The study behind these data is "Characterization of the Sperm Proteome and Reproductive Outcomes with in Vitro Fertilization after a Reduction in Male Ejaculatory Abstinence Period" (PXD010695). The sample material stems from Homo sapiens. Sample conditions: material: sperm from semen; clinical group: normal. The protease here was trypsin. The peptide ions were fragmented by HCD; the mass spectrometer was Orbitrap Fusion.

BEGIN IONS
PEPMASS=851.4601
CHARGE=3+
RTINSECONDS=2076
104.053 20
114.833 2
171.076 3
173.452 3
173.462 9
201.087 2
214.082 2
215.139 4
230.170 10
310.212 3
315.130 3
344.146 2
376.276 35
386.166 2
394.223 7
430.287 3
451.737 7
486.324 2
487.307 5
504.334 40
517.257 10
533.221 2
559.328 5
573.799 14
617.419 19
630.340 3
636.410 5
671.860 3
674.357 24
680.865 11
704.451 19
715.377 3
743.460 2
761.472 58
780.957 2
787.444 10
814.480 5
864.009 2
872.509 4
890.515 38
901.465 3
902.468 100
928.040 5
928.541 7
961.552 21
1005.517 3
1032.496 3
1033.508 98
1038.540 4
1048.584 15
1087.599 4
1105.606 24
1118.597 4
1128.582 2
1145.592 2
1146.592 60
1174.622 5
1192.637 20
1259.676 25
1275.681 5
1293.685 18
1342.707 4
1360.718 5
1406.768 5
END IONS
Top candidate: [+229.1629]-SLEDIDMLLTSGSAEGSLQK[+229.1629]
ID confidence: confident, 99%
Could also be: none close
Modifications: a TMT 6/10/11-plex tag on the N-terminus and a TMT 6/10/11-plex tag on K20 | Bonds covered: 18 of 19 | From protein: Outer dynein arm-docking complex subunit 4 (ODAD4, Q96NG3) | Residues: 277-296 | Protein's organism: Homo sapiens | Stretches of unproven order: S1-L2
Identified fragments: b6 at 902.47 | b7 at 1033.51 | b8 at 1146.59 | y5 at 761.47 | y2 at 504.33 | y6 at 890.52 | y1 at 376.28 | b9 at 1259.68 | y9 at 1105.61 | b4 at 674.36 | y7 at 961.55 | y10 at 1192.64 | imm(M) at 104.05 | y4 at 704.45 | y3 at 617.42 | y11 at 1293.69 | y8 at 1048.58 | b5 at 787.44 | cleaved tag at 230.17 | b3 at 559.33 | y2-NH3 at 487.31 | y10-H2O at 1174.62 | y12 at 1406.77 | y11-H2O at 1275.68 | b10 at 1360.72 | a8 at 1118.60 | y6-H2O at 872.51 | b10-H2O at 1342.71 | internal LT at 215.14 | y9-H2O at 1087.60 | a7 at 1005.52 | b2 at 430.29 | internal DID at 344.15 | y5-H2O at 743.46 | y2-H2O at 486.32 | b8-H2O at 1128.58 | internal AE at 201.09